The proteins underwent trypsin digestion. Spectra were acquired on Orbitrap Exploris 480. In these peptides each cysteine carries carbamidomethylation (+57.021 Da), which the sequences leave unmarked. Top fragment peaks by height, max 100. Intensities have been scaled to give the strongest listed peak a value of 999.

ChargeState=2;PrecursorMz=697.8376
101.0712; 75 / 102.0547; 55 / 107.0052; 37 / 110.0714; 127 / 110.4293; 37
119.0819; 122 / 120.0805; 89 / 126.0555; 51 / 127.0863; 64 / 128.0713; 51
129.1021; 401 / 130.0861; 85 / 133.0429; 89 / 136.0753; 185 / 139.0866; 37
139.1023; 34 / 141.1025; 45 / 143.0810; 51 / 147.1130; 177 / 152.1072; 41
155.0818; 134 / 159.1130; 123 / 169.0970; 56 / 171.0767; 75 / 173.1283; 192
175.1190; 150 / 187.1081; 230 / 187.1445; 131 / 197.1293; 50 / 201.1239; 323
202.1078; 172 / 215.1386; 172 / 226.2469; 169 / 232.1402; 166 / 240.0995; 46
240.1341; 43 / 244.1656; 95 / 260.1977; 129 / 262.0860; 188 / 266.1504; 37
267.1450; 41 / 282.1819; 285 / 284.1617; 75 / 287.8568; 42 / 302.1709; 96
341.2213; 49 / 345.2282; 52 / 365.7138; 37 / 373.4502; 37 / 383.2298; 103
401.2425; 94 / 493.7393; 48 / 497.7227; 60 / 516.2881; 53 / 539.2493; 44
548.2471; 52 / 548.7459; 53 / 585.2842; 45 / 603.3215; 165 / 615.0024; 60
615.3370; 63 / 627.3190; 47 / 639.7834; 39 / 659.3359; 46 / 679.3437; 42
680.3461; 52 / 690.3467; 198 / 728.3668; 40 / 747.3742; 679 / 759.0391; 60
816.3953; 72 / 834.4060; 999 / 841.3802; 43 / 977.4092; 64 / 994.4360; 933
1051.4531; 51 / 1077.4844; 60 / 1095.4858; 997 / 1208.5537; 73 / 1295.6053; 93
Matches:
#1 VSITCSGSSGNIGR: 99%
Molecular formula: C54H95N19O22S
Share of listed intensity explained: 66%
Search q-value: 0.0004
Observed mass: 1393.661 Da
Specificity: one end was not made by the enzyme
Stretches of unproven order: G10-N11
Interpreted peaks:
imm. C(cam)	133.0429
a(2)+	159.1130
b(2)-H2O+	169.0970
int(SI-CO)	173.1283
y(1)+	175.1190
b(2)+	187.1081
int(IT-CO)	187.1445
int(IT-H2O)	197.1293
int(SI)	201.1239
int(IT)	215.1386
y(2)+	232.1402
int(TC)	262.0860
b(3)-H2O+	282.1819
int(SIT-H2O)	284.1617
int(SIT)	302.1709
y(3)+	345.2282
b(4)-H2O+	383.2298
b(4)+	401.2425
y(10)++	497.7227
y(5)+	516.2881
y(11)++	548.2471
y(11)++ 13C	548.7459
y(6)+	603.3215
y(7)+	690.3467
y(8)+	747.3742
y(9)-H2O+	816.3953
y(9)+	834.4060
y(10)-NH3+	977.4092
y(10)+	994.4360
y(11)-H2O+	1077.4844
y(11)+	1095.4858
y(13)+	1295.6053